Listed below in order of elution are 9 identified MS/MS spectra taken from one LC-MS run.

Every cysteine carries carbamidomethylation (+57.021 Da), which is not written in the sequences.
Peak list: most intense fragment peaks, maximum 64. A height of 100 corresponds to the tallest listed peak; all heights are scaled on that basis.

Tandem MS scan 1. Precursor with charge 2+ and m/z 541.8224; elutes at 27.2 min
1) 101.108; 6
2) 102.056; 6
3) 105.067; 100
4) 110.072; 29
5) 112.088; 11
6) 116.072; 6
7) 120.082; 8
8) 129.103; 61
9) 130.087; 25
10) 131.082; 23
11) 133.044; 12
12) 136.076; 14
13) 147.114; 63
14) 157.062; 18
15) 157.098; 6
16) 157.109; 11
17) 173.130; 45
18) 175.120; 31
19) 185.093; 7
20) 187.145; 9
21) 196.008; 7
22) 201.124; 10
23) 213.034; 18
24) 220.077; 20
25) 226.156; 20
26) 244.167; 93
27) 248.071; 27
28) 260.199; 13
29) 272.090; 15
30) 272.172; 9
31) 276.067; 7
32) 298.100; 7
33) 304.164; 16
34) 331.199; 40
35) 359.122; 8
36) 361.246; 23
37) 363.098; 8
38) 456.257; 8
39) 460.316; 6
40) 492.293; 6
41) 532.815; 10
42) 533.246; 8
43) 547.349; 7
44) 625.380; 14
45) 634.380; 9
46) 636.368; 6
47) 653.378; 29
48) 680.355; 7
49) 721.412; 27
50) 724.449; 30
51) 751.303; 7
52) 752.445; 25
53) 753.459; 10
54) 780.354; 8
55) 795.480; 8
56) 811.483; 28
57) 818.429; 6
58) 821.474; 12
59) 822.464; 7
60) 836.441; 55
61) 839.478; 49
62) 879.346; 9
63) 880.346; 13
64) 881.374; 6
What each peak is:
  101.108 immonium K
  112.088 immonium R-NH3
  129.103 y(1)-H2O
  130.087 y(1)-NH3
  147.114 y(1)
  226.156 y(2)-H2O
  244.167 y(2)
  331.199 y(3)
  532.815 p-H2O++
  625.380 a(6)
  653.378 b(6)
  724.449 a(7)
  752.445 b(7)
  811.483 a(8)
  821.474 b(8)-H2O
  839.478 b(8)
Best hit: RPTANLVSPK (highly likely)
Calculated monoisotopic mass: 1081.6244 Da; Matched intensity: 42%; From protein: Cation-transporting ATPase (CAALFM_C202490CA, A0A1D8PGL4); Measured neutral mass: 1081.630 Da; Residues whose order the peaks leave open: R1-L6
Another precursor seems to contribute: SCDSSSVTLK (2+, m/z 542.26): b(2) 248.071, y(2) 260.199, y(3) 361.246, b(3) 363.098, y(4) 460.316, y(5) 547.349, y(6) 634.380, y(7) 721.412, y(8) 836.441

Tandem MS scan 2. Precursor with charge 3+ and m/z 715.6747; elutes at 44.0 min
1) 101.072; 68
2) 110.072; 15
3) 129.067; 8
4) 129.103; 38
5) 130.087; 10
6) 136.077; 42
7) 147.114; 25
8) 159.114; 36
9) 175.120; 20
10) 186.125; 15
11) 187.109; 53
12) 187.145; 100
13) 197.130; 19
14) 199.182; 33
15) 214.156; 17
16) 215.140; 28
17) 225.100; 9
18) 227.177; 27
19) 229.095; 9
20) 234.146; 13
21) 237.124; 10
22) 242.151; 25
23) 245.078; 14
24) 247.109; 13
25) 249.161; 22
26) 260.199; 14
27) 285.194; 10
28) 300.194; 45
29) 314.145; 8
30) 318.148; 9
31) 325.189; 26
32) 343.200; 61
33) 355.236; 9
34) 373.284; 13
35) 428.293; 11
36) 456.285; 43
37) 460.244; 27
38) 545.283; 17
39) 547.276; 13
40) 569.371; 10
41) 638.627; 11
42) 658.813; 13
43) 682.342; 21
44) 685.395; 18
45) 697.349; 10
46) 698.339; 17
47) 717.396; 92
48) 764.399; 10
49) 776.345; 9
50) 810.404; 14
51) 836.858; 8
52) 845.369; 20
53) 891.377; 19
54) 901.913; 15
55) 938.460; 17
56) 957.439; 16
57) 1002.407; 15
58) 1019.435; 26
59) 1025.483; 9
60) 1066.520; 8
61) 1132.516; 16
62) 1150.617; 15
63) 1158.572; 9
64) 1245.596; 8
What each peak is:
  101.072 immonium Q
  110.072 immonium H
  136.077 immonium Y
  175.120 y(1)
  187.145 a(2)
  197.130 b(2)-H2O
  215.140 b(2)
  325.189 b(3)-H2O
  343.200 b(3)
  355.236 LQI internal
  428.293 a(4)
  456.285 b(4)
  545.283 y(4)
  658.813 y(10)++
  682.342 y(5)
  810.404 y(6)
  836.858 y(13)-NH3++
  845.369 y(13)++
  901.913 y(14)++
  938.460 y(7)
  1066.520 y(8)
Best hit: TLQIDEESYQQQHNQQR (almost certain)
Calculated monoisotopic mass: 2143.9883 Da; Matched intensity: 41%; From protein: Uncharacterized protein (CAALFM_CR00880WA, Q5A862); Measured neutral mass: 2144.002 Da; Residues whose order the peaks leave open: T1-L2, D5-E7, S8-Y9, N14-Q16

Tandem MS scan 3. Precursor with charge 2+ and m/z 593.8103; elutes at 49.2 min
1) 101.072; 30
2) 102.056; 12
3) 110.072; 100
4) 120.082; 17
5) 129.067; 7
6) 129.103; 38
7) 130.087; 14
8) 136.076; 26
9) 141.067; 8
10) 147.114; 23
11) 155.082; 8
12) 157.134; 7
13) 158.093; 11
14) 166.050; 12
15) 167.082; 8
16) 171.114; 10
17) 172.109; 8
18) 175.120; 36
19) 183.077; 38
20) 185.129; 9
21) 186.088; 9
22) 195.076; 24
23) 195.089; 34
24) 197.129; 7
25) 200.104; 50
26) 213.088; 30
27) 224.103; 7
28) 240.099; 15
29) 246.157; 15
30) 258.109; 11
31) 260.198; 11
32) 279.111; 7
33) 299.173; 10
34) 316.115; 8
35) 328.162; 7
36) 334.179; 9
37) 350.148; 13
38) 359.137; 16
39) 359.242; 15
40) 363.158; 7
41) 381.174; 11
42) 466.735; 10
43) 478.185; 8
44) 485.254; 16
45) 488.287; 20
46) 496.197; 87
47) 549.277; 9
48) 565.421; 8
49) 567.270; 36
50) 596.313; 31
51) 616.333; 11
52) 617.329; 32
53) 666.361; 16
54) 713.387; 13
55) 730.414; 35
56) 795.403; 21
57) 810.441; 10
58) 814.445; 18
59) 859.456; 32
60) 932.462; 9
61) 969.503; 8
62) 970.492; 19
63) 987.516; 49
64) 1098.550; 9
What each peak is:
  101.072 immonium Q
  102.056 immonium E
  158.093 y(1)-NH3
  172.109 a(2)
  175.120 y(1)
  183.077 b(2)-NH3
  200.104 b(2)
  246.157 y(2)
  328.162 b(3)
  359.242 y(3)
  485.254 y(8)-H2O++
  488.287 y(4)
  617.329 y(5)
  713.387 y(6)-NH3
  730.414 y(6)
  859.456 y(7)
  969.503 y(8)-H2O
  970.492 y(8)-NH3
  987.516 y(8)
  1098.550 y(9)-NH3
Best hit: AQQELEEIAR (almost certain)
Calculated monoisotopic mass: 1185.5990 Da; Matched intensity: 37%; From protein: Uncharacterized protein (CAALFM_C700350CA, A0A1D8PQJ8); Measured neutral mass: 1185.606 Da; Residues whose order the peaks leave open: A1-Q2

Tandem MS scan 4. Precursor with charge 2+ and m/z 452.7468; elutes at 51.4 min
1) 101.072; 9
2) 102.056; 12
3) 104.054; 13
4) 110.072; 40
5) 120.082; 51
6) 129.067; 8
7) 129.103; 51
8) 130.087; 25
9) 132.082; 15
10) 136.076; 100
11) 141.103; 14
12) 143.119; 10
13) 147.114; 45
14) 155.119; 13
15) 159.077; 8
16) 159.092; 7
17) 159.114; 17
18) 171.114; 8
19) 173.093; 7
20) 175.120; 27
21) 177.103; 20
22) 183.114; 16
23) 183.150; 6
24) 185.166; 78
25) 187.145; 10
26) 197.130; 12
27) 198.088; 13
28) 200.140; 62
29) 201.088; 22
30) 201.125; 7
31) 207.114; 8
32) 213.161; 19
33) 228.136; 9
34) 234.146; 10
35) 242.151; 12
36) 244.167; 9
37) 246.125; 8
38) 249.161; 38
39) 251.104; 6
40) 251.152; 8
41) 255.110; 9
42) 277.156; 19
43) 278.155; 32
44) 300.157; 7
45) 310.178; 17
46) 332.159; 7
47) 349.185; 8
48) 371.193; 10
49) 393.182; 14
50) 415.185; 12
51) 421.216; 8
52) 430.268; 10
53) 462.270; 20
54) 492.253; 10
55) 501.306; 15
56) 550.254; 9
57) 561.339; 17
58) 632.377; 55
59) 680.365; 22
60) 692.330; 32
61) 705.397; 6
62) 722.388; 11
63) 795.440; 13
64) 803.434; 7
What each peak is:
  102.056 immonium E
  104.054 immonium M
  129.103 y(1)-H2O
  130.087 y(1)-NH3
  147.114 y(1)
  185.166 a(2)
  213.161 b(2)
  278.155 y(2)
  300.157 VAE internal
  393.182 y(3)
  415.185 AEVD internal
  492.253 y(4)
  692.330 y(6)
Best hit: LVAEVDMK (almost certain)
Calculated monoisotopic mass: 903.4736 Da; Matched intensity: 29%; From protein: Elongation factor 3 (CEF3, P25997); Measured neutral mass: 903.479 Da; Residues whose order the peaks leave open: L1-V2, A3-E4

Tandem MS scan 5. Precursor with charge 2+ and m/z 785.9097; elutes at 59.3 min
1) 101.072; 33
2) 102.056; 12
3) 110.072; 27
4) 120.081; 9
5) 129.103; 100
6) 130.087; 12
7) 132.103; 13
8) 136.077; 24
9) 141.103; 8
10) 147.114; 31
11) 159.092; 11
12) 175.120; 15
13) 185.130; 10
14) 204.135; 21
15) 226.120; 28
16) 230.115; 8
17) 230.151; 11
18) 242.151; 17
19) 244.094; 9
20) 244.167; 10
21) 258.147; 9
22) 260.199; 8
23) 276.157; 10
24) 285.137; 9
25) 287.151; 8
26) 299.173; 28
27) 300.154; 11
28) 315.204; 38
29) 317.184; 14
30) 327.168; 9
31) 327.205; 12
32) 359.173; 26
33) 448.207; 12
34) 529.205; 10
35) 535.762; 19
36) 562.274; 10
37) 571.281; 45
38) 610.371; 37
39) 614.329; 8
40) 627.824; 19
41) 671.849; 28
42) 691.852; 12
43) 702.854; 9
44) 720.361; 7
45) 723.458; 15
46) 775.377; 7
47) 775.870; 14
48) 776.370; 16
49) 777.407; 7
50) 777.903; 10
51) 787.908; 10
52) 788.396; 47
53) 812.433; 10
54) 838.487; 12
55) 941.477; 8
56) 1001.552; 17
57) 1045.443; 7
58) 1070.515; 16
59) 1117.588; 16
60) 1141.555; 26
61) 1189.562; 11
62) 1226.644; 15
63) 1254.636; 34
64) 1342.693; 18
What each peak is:
  101.072 immonium Q
  102.056 immonium E
  132.103 y(1)
  299.173 y(3)-H2O
  300.154 y(3)-NH3
  317.184 y(3)
  535.762 b(9)++
  562.274 b(10)-H2O++
  571.281 b(10)++
  627.824 b(11)++
  691.852 b(12)++
  720.361 b(13)++
  812.433 b(7)
  941.477 b(8)
  1070.515 b(9)
  1141.555 b(10)
  1189.562 y(11)
  1226.644 a(11)
  1254.636 b(11)
Best hit: KRPTAEEEEALQGL (almost certain)
Calculated monoisotopic mass: 1569.7999 Da; Matched intensity: 30%; From protein: Rab GDP dissociation inhibitor (GDI1, A0A1D8PFX8); Measured neutral mass: 1569.805 Da; Residues whose order the peaks leave open: K1-P3, T4-E7

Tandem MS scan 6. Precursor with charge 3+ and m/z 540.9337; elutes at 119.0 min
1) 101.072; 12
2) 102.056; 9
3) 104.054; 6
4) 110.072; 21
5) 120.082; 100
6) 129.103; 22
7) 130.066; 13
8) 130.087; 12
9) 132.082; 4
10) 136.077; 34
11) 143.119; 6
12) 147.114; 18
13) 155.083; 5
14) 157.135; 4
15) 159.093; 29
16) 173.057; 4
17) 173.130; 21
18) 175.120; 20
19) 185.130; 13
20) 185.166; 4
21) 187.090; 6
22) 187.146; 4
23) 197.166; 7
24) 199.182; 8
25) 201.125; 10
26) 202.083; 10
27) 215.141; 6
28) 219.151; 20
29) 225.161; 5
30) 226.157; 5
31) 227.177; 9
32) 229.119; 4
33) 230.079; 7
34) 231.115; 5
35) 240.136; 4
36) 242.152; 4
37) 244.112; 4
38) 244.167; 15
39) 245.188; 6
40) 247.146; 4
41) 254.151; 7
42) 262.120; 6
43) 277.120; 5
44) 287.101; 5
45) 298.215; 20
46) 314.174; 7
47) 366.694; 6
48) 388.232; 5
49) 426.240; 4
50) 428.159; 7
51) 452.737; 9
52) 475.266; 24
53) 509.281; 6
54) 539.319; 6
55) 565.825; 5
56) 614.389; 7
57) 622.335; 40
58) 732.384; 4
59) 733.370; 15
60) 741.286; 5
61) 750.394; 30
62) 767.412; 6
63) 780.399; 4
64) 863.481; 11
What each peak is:
  101.072 immonium Q
  120.082 immonium F
  159.093 immonium W
  173.057 b(2)
  175.120 y(1)
  287.101 DNG internal
  366.694 y(6)-H2O++
  388.232 y(3)
  475.266 y(4)
  622.335 y(5)
  732.384 y(6)-H2O
  733.370 y(6)-NH3
  741.286 b(7)-NH3
  750.394 y(6)
  863.481 y(7)
Best hit: DGIDNGWIQFSNVR (almost certain)
Calculated monoisotopic mass: 1619.7692 Da; Matched intensity: 42%; Measured neutral mass: 1619.779 Da; Residues whose order the peaks leave open: D1-G2, I3-W7, N12-V13

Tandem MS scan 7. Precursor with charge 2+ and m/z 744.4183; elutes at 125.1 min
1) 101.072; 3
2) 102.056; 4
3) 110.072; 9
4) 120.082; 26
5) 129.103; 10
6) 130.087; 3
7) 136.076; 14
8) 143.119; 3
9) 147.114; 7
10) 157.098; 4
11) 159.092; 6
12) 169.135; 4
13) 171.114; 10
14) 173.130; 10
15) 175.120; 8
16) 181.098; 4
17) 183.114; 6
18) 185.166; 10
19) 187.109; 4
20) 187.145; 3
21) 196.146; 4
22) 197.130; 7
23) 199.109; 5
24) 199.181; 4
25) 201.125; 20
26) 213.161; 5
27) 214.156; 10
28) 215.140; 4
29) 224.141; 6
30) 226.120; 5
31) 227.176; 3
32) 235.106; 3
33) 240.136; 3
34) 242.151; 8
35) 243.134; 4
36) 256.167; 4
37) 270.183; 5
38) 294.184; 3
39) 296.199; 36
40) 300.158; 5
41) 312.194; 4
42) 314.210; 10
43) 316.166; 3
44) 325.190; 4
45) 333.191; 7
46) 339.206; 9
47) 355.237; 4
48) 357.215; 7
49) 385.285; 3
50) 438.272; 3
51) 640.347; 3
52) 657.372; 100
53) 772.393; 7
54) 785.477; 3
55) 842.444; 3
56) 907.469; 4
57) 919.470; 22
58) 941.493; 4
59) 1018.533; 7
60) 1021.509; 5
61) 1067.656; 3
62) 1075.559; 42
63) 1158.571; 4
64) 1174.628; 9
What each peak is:
  101.072 immonium Q
  120.082 immonium F
  129.103 VG-CO internal
  157.098 VG internal
  173.130 a(2)
  175.120 y(1)
  183.114 b(2)-H2O
  185.166 LV-CO internal
  201.125 b(2)
  213.161 LV internal
  226.120 PQ internal
  256.167 VGV internal
  270.183 LVG internal
  296.199 b(3)-H2O
  314.210 b(3)
  316.166 y(3)-NH3
  325.190 PQV internal
  333.191 y(3)
  357.215 SLVG internal
  640.347 y(6)-NH3
  657.372 y(6)
  772.393 y(7)
  919.470 y(8)
  1018.533 y(9)
  1075.559 y(10)
  1174.628 y(11)
Best hit: LSLVGVFDPQVGTR (almost certain)
Calculated monoisotopic mass: 1486.8144 Da; Matched intensity: 66%; From protein: Acyl-coenzyme A oxidase (POX1-3, Q5AJD9); Measured neutral mass: 1486.822 Da; Residues whose order the peaks leave open: L1-S2, P9-V11, G12-T13

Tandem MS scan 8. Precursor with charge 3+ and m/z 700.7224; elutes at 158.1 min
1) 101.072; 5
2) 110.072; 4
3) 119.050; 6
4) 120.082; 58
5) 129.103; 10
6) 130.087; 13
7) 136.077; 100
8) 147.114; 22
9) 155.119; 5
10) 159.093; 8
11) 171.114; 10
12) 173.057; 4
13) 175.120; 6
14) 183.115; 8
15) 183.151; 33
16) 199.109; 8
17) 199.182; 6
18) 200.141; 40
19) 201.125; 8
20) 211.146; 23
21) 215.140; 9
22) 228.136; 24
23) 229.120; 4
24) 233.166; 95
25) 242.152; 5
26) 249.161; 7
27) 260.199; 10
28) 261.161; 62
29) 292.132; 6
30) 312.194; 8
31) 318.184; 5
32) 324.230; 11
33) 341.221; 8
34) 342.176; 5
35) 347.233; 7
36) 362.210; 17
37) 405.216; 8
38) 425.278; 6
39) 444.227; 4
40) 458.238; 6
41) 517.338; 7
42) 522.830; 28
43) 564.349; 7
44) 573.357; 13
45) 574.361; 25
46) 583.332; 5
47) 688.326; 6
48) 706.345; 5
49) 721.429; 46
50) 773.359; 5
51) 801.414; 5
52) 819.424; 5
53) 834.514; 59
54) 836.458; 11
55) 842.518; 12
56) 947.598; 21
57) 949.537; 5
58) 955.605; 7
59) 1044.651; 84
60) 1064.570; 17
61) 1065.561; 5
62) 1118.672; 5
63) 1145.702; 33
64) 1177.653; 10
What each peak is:
  101.072 a(1)
  129.103 y(1)-H2O
  130.087 y(1)-NH3
  136.077 immonium Y
  147.114 y(1)
  260.199 y(2)
  292.132 b(2)
  405.216 b(3)
  706.345 b(6)
  801.414 b(7)-H2O
  819.424 b(7)
  842.518 y(7)
  955.605 y(8)
  1118.672 y(9)
Best hit: QYLVSDLYYLNNLQLIK (almost certain)
Calculated monoisotopic mass: 2099.1303 Da; Matched intensity: 19%; From protein: Phospholipid/glycerol acyltransferase domain-containing protein (CAALFM_C209070CA, A0A1D8PIC6); Measured neutral mass: 2099.145 Da; Residues whose order the peaks leave open: Q1-Y2, V4-D6, N11-L15

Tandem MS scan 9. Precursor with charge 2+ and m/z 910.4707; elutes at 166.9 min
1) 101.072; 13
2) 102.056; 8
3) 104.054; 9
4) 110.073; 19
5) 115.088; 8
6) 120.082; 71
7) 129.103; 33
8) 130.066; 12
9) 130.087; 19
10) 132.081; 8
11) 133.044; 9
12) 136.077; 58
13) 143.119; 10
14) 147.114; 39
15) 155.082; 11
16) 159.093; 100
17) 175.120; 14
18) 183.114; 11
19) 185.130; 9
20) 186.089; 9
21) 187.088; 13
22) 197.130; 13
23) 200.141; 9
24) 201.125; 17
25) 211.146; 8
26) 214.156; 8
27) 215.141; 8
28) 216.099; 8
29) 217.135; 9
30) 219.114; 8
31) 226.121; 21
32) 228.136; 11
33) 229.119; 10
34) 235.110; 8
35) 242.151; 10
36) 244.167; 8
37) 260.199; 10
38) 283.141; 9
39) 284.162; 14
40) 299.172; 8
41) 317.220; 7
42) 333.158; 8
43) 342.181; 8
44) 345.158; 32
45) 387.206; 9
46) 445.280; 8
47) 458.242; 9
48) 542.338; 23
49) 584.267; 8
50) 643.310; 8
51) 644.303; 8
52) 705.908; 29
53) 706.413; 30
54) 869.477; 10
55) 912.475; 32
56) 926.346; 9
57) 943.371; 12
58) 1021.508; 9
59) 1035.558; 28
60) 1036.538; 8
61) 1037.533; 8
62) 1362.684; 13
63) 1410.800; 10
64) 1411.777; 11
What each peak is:
  120.082 immonium F
  129.103 y(1)-H2O
  130.087 y(1)-NH3
  147.114 y(1)
  159.093 immonium W
  260.199 y(2)
  299.172 NAI internal
  333.158 FNA internal
  342.181 LNN internal
  345.158 b(3)
  445.280 y(4)
  458.242 b(4)
  1035.558 y(9)
Best hit: TGWLNNVTDNIFNAIK (highly likely)
Calculated monoisotopic mass: 1818.9264 Da; Matched intensity: 37%; Measured neutral mass: 1818.927 Da; Residues whose order the peaks leave open: T1-W3, N5-V7, T8-F12, N13-A14

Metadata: Sample species: Candida albicans. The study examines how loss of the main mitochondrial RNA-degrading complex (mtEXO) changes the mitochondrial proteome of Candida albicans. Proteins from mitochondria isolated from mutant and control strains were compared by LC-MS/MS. Digestion enzyme: trypsin. Instrument: LTQ Orbitrap Elite; fragmentation: HCD.